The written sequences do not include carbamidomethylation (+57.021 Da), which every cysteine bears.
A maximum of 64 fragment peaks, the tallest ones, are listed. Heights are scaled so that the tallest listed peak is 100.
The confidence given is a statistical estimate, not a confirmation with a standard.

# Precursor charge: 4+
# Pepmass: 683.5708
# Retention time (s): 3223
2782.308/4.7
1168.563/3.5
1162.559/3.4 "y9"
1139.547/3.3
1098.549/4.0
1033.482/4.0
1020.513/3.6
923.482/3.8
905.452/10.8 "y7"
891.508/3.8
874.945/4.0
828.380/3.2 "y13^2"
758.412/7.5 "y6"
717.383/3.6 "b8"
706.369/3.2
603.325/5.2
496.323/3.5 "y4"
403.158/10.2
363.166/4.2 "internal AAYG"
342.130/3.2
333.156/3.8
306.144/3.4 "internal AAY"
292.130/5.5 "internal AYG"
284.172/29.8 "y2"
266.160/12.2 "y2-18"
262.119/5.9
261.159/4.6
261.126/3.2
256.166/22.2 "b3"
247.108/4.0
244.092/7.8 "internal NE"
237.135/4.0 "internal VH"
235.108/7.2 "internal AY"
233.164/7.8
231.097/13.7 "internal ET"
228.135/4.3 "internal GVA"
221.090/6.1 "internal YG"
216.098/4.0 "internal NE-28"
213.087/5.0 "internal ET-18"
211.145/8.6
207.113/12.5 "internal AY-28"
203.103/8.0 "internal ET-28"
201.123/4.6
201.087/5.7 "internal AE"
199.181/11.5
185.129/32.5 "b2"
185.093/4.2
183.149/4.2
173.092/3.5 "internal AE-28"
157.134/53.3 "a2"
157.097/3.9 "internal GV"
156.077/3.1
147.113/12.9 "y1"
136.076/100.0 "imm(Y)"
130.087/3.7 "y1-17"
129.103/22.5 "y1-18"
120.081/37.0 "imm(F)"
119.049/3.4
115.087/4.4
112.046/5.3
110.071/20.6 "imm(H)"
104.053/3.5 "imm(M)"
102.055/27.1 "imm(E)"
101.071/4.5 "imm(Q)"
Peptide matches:
- ALAAYGVAETEYSNEEQM[Oxidation]FDLVHK, 0.90
PTMs: oxidation on M18 | Precursor error: +2.1 ppm | Share of listed intensity explained: 79% | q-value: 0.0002 | Source protein: Fructose-bisphosphate aldolase class 1 (fda, S5ZL84) | Stretches of unproven order: A1-L2, A4-A8, E9-E11, Y12-E15, E16-Q17, F19-D20, L21-V22

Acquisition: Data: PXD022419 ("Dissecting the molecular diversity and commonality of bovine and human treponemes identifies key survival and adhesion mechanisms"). Digest: trypsin. Spectra from Q Exactive.